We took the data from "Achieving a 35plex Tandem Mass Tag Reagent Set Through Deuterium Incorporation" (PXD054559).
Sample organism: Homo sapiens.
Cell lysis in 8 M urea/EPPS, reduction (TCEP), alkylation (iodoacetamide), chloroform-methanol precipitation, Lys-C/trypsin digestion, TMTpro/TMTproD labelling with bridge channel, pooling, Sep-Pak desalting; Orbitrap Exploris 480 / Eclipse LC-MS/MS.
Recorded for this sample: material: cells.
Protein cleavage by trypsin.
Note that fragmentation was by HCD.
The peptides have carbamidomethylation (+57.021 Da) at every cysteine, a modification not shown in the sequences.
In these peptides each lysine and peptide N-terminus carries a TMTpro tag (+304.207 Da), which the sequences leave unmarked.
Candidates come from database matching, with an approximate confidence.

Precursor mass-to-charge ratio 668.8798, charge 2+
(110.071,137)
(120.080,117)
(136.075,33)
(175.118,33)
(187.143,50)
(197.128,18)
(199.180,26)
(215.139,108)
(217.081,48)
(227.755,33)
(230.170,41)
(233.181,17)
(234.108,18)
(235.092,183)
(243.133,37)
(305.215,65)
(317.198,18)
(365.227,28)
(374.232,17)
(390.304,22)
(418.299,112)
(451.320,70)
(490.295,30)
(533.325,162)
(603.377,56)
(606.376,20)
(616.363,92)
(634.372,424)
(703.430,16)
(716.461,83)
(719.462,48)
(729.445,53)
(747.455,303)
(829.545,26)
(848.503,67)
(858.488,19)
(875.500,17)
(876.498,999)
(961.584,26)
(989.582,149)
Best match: IDTIEIITD - secure, 99%
Modified residues: only the fixed ones
Monoisotopic mass: 1335.7458 Da
Bond coverage: 7 of 8
From protein: Heterogeneous nuclear ribonucleoproteins A2/B1 (HNRNPA2B1, P22626)
Position in protein: 138-146
Order taken from the database: T8-D9
Explained peaks: 187.143 (int TI-CO); 197.128 (int TI-H2O); 215.139 (int TI); 217.081 (y2-H2O); 235.092 (y2); 243.133 (int IE); 305.215 (tag ion); 390.304 (a1); 418.299 (b1); 533.325 (b2); 606.376 (a3); 616.363 (b3-H2O); 634.372 (b3); 719.462 (a4); 729.445 (b4-H2O); 747.455 (b4); 848.503 (a5); 858.488 (b5-H2O); 876.498 (b5); 961.584 (a6); 989.582 (b6)